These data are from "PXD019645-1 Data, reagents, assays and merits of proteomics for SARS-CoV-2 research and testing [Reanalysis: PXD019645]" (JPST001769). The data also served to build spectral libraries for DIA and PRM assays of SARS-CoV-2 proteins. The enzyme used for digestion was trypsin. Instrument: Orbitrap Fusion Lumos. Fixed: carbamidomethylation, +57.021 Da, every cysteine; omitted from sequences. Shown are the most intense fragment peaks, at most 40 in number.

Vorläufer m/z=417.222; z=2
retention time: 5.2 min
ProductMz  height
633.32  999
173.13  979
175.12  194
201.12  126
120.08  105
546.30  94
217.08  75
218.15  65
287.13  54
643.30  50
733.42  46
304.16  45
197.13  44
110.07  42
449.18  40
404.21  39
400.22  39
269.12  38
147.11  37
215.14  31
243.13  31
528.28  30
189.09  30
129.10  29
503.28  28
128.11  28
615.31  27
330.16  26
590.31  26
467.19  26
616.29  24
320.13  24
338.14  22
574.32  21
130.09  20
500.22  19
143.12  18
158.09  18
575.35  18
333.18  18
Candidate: SLSEIER (0.80); else SLSELER (0.10)
The I/L forms fit the peaks equally well.
Measured neutral mass: 832.429 Da
Assignments (first sequence): y1-17 = 158.09 | a2 = 173.13 | y1 = 175.12 | SE-28 internal = 189.09 | b2 = 201.12 | EI-28 internal = 215.14 | SE internal = 217.08 | EI internal = 243.13 | y2-17 = 287.13 | y2 = 304.16 | LSE internal = 330.16 | y3-17 = 400.22 | y4-18 = 528.28 | y5-18 = 615.31 | y5-17 = 616.29 | y5 = 633.32